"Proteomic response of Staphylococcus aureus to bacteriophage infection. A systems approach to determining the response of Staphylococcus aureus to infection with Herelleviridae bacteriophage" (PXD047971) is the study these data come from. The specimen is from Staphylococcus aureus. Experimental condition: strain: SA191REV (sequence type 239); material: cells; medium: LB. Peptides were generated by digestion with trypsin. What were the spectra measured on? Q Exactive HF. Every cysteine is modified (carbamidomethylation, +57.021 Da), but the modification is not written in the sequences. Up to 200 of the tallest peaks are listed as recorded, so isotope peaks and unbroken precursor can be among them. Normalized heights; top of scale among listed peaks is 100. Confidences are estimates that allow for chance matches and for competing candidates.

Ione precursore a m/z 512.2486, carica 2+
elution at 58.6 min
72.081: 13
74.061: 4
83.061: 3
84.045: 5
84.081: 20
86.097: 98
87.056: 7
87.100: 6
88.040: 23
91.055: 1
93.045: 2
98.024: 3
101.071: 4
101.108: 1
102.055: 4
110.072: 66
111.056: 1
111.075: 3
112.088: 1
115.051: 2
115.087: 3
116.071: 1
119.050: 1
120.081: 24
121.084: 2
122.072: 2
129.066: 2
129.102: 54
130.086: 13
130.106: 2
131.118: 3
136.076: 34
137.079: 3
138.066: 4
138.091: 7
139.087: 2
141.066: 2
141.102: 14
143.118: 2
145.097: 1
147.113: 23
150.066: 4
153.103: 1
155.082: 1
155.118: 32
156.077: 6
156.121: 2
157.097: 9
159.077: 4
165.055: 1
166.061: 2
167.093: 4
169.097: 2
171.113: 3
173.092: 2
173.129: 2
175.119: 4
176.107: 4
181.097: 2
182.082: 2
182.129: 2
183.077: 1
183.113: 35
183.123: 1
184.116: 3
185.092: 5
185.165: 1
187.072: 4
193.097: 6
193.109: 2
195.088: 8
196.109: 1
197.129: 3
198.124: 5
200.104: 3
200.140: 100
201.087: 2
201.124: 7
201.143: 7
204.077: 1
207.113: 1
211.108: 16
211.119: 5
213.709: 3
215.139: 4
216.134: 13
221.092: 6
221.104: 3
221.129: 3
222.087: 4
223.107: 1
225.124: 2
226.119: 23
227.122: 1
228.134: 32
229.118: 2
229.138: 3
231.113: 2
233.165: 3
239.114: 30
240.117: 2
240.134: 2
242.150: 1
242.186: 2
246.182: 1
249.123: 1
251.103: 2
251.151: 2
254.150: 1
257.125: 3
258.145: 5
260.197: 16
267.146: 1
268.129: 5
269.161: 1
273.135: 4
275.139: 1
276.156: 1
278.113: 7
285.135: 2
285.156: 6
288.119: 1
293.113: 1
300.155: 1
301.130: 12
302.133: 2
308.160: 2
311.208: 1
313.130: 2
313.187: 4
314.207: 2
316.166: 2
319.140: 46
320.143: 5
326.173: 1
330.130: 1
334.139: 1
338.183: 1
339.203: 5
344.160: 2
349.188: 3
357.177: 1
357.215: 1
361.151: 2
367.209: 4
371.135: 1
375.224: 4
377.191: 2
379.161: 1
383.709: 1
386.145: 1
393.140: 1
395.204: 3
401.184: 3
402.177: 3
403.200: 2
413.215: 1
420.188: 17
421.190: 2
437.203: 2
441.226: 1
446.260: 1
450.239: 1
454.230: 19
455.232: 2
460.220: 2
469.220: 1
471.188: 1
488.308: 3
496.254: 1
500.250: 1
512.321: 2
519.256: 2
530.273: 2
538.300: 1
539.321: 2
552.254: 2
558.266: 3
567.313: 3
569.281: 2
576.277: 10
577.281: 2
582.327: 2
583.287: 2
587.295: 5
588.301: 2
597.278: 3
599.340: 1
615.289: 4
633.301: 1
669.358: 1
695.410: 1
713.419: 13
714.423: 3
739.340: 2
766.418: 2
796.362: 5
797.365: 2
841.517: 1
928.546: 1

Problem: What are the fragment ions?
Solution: immonium V = 72.08; immonium T = 74.06; immonium L/I = 86.10; a1 = 87.06; immonium L/I 13C = 87.10; immonium H = 110.07; immonium H 13C = 111.08; GV-CO internal = 129.10; GV-CO internal 13C = 130.11; immonium Y = 136.08; immonium Y 13C = 137.08; LG-CO internal = 143.12; GV internal = 157.10; LG internal = 171.11; VT-CO internal = 173.13; y1 = 182.08; VT-H2O internal = 183.11; VT-H2O internal 13C = 184.12; GY-CO internal = 193.10; a2 = 200.14; VT internal = 201.12; a2 13C = 201.14; b2-NH3 = 211.11; TH-CO internal = 211.12; GY internal = 221.09; TH-H2O internal = 221.10; b2 = 228.13; b2 13C = 229.14; TH internal = 239.11; TH internal 13C = 240.12; GVT-H2O internal = 240.13; GVT internal = 258.15; b3-H2O = 267.15; b3-NH3 = 268.13; GYG internal = 278.11; b3 = 285.16; y2-H2O = 301.13; y2-H2O 13C = 302.13; y2 = 319.14; y2 13C = 320.14; VTH internal = 338.18; GVTH internal = 395.20; y3-H2O = 402.18; y3 = 420.19; y3 13C = 421.19; y4 = 519.26; y5-H2O = 558.27; y5 = 576.28; y5 13C = 577.28; y6 = 739.34; y7 = 796.36; y7 13C = 797.37

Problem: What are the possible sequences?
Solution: NLGYGVTHY [almost certain]

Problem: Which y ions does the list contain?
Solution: y1, y2, y3, y4, y5, y6 and y7.

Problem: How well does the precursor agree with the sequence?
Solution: Theoretical m/z 512.2483; mass error +0.5 ppm.

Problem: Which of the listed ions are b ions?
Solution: b2 and b3.